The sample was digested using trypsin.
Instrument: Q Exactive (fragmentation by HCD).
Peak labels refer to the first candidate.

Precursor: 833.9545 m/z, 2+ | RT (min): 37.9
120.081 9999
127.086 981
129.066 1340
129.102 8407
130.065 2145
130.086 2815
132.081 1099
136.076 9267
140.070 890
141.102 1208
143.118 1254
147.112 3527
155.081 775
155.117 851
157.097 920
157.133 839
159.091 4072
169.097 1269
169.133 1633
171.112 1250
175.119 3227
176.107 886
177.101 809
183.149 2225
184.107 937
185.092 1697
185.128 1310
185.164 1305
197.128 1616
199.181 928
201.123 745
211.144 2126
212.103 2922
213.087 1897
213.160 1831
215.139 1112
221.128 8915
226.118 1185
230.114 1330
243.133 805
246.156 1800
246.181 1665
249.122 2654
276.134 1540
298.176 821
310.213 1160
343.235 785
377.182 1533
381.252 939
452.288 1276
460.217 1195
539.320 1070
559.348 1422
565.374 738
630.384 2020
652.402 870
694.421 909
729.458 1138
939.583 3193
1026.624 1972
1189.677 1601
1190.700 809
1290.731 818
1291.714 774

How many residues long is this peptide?
Peptide length = 15 residues.

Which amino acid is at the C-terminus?
That is lysine (K).

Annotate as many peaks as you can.
120.081,Imm-F
129.102,y1-18
130.086,y1-17
136.076,Imm-Y
143.118,internal-VA-28
147.112,y1
157.097,internal-SP-28
157.133,internal-AI-28
171.112,internal-VA
183.149,internal-PL-28
185.092,internal-SP
185.128,internal-AI
185.164,internal-LV-28
211.144,internal-PL
212.103,internal-QT-18
213.160,internal-LV
215.139,internal-IE-28
221.128,a2
230.114,internal-QT
243.133,internal-IE
246.181,y2
249.122,b2
276.134,internal-FQ
298.176,internal-SPL
310.213,internal-PLV
377.182,b3
381.252,internal-PLVA
452.288,internal-PLVAA
460.217,b4-18
559.348,y5
565.374,internal-PLVAAI
630.384,y6
729.458,y7
939.583,y9
1026.624,y10
1189.677,y11
1290.731,y12

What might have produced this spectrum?
TFQTYSPLVAAIEVK (0.99)

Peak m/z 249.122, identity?
m/z 249.122 is due to b2, that is, the first 2 residues (TF), charge 1+.

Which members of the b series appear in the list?
b2 and b3.

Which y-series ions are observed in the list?
y1, y2, y5, y6, y7, y9, y10, y11 and y12.

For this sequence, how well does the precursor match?
Expected m/z 833.9562; deviation -2.0 ppm.